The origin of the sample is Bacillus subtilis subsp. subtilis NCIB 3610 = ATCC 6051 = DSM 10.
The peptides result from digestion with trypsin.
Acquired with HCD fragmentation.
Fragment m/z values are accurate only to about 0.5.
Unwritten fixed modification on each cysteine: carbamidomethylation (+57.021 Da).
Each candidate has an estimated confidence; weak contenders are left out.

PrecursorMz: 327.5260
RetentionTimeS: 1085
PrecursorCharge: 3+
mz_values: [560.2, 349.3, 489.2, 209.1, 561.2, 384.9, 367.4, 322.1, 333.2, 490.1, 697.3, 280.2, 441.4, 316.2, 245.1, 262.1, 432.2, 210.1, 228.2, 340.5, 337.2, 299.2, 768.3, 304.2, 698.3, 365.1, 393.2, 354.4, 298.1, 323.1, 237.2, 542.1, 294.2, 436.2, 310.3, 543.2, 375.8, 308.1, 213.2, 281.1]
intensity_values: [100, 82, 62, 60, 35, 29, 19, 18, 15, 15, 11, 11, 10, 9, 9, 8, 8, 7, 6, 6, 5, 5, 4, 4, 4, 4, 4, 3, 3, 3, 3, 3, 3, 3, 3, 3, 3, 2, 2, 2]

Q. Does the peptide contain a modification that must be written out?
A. No modification to report.

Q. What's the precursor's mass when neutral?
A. The neutral mass is 979.556 Da, from (m/z − 1.00728) × 3.

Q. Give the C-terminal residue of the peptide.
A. That is arginine (R).

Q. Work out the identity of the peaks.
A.
- b2, 213.2
- y5++ or y2-NH3, 245.1
- y2, 262.1
- y3, 333.2
- y7++, 349.3
- y8++, 384.9
- a4, 393.2
- y4, 432.2
- y9++, 441.4
- y5, 489.2
- y5 13C, 490.1
- y6, 560.2
- y6 13C, 561.2
- y7, 697.3
- y7 13C, 698.3
- y8, 768.3

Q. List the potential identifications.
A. VIAHAGVASR
Estimated confidence: 99%